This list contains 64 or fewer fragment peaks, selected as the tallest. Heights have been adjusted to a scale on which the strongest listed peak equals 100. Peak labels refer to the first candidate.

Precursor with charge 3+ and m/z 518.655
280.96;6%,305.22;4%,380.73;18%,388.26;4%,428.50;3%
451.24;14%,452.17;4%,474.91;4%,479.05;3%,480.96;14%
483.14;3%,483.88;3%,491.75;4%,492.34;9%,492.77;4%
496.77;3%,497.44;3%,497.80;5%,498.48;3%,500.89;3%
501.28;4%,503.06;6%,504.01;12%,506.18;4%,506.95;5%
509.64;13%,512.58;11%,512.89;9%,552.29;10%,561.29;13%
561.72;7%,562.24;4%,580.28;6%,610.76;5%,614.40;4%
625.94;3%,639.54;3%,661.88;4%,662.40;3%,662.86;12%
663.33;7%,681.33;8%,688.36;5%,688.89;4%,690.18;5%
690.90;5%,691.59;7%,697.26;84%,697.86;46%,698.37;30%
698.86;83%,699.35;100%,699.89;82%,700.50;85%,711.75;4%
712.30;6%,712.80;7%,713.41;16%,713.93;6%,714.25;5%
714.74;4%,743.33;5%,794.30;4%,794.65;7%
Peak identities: 451.24 = y1 +K(+304.21), 580.28 = y2 +E, 681.33 = y3 +T, 380.73 = b4^2+, 552.29 = b7^2+ +LTE, 512.58 = precursor-H2O^3+, 452.17 = y1 isotope
Proposed peptide: (+304.21)-ARVELTEK(+304.21) [high]
Modified residues: a TMTpro tag on the N-terminus and a TMTpro tag on K8; Calculated monoisotopic mass: 1552.9434 Da; Share of listed intensity explained: 8%; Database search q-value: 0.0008; Source protein: Putative SimX4-like protein (KY5_6983, A0A291QJW6); Position in protein: 174-181; Precursor neutral mass: 1552.943 Da; Order taken from the database: A1-E4

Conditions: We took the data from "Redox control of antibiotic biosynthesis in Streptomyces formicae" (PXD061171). The sample derives from Streptomyces formicae. Sample details: material: whole-cell biomass; medium: SFM agar; time: 5 days growth. Digestion enzyme: trypsin. Data were collected with CID fragmentation on Orbitrap Eclipse. Fragment m/z values are accurate only to about 0.5.